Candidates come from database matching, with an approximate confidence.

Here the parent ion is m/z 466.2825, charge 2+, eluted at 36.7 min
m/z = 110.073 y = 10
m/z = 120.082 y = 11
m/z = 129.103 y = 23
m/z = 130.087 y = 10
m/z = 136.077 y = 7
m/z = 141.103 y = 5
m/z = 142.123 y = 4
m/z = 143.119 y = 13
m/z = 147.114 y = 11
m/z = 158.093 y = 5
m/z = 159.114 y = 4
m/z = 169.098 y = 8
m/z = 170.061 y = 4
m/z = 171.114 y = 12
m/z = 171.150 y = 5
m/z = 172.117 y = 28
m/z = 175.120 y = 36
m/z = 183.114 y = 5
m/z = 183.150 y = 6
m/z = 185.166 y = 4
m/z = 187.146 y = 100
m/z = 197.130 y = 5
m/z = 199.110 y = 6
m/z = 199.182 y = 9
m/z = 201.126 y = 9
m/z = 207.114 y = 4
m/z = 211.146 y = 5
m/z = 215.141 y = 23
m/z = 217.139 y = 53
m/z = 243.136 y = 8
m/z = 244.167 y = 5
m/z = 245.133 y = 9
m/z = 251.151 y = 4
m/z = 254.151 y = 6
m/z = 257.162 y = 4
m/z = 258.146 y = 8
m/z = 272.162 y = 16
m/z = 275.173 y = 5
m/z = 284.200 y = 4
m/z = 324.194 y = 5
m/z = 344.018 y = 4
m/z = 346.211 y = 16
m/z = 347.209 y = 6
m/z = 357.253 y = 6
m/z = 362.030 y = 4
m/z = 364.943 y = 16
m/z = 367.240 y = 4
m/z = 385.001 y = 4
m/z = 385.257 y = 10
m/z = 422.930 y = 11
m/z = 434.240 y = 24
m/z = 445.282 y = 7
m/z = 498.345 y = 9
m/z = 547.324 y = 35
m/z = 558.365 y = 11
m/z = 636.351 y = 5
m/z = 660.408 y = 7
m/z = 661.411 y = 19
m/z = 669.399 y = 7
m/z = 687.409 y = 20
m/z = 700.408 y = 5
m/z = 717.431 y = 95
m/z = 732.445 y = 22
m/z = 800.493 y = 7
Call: TLGLISTAR
Estimated probability: 90%
Other candidates: none close
Modifications: none
Formula: C40H74N12O13
Calculated monoisotopic mass: 930.5498 Da
Precursor mass error: +0.7 ppm
Explained intensity: 49%
Bonds covered: 6 of 8
Source protein: F-box/LRR-repeat protein 3 (FBXL3, Q9UKT7)
Species: Homo sapiens
Order not fixed by the main ion series: T1-L2, T7-A8
Assignments: 143.12 = int(LG-CO) | 158.09 = y1-NH3 | 171.11 = int(LG) | 175.12 = y1 | 183.11 = int(IS-H2O) | 187.15 = a2 | 197.13 = b2-H2O | 201.13 = int(IS) | 215.14 = b2 | 244.17 = a3 | 254.15 = b3-H2O | 272.16 = b3 | 284.20 = int(LGL) | 347.21 = y3 | 367.24 = b4-H2O | 434.24 = y4 | 547.32 = y5 | 660.41 = y6 | 700.41 = y7-NH3 | 717.43 = y7

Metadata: The sample was taken from Homo sapiens. The protein sample was treated with trypsin for digestion. Fragmentation technique: HCD.